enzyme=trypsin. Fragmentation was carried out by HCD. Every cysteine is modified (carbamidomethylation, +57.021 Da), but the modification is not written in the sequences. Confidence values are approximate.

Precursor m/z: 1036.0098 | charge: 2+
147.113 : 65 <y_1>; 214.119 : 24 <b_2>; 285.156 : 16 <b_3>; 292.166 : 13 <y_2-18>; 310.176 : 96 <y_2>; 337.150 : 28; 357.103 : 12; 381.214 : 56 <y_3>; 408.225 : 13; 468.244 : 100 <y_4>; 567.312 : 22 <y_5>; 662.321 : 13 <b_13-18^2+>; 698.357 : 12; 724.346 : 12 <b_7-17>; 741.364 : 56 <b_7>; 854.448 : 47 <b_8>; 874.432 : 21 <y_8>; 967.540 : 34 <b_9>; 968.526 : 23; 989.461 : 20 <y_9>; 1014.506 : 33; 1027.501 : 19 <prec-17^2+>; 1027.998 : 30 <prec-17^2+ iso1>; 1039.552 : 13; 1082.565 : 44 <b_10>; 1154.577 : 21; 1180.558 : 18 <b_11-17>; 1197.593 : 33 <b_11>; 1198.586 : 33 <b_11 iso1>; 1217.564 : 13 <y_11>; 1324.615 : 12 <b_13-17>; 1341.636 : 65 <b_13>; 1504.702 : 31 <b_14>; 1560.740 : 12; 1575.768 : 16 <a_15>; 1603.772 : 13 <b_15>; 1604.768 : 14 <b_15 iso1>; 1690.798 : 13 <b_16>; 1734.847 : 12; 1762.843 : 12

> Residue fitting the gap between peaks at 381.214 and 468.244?
The interval measures 87.030 and matches serine (S), residue mass 87.032.

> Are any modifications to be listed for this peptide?
Yes, list carbamylation on the N-terminus.

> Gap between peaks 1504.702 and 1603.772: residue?
For a gap of 99.070, the match is valine (V), with residue mass 99.068.

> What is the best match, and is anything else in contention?
[Carbamyl]-GIAGRQDILDDSGYVSAYK
Certainty: 99%

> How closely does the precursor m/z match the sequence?
The mass error is +1.6 ppm, as the calculated m/z is 1036.0082.

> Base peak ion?
Assignment for m/z 468.244: y_4, i.e. the last 4 residues (SAYK), charge 1+.

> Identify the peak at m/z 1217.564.
At m/z 1217.564 the ion is y_11, which denotes the last 11 residues (LDDSGYVSAYK), charge 1+.